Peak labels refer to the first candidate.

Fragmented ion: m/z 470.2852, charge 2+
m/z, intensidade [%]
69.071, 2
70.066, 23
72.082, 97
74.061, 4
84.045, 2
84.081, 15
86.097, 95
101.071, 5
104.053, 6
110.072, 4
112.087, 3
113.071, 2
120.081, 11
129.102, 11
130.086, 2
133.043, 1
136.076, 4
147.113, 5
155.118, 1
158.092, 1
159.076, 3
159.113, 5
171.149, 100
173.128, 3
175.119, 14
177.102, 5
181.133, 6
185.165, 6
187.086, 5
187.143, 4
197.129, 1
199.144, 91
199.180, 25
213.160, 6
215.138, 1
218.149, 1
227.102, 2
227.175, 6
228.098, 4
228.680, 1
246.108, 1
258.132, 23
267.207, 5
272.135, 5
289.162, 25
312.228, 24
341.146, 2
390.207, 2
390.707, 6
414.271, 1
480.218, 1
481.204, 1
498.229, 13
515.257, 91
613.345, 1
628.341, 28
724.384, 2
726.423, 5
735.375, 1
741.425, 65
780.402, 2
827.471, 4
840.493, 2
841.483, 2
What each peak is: 70.07 [imm(P)], 72.08 [imm(V)], 84.05 [imm(E-H2O)], 86.10 [imm(L/I)], 112.09 [imm(R-NH3)], 158.09 [y1-NH3], 171.15 [a2], 175.12 [y1], 181.13 [b2-H2O], 185.17 [internal VI-CO], 199.14 [b2], 199.18 [internal II-CO], 213.16 [internal VI], 227.10 [internal PE], 227.18 [internal II], 258.13 [y4²⁺], 272.14 [y2-NH3], 289.16 [y2], 312.23 [b3], 341.15 [internal PEN], 498.23 [y4-NH3], 515.26 [y4], 628.34 [y5], 741.43 [y6], 840.49 [y7]
Likeliest peptide: VVIIPENR (99%)
Chemical formula: C42H74N12O12
Theoretical neutral mass: 938.5549 Da
Error: +1.0 ppm
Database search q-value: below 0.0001
Precursor neutral mass: 938.556 Da
Order not fixed by the main ion series: P5-E6

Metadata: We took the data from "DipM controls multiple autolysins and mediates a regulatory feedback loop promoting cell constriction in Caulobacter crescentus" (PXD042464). The sample is from Caulobacter vibrioides. Conditions of this sample: strain: NA1000 derivative; material: cells; extract: anti-FLAG co-immunoprecipitation after formaldehyde crosslinking. Cleaved with trypsin. Instrument and fragmentation method: Q Exactive Plus, HCD.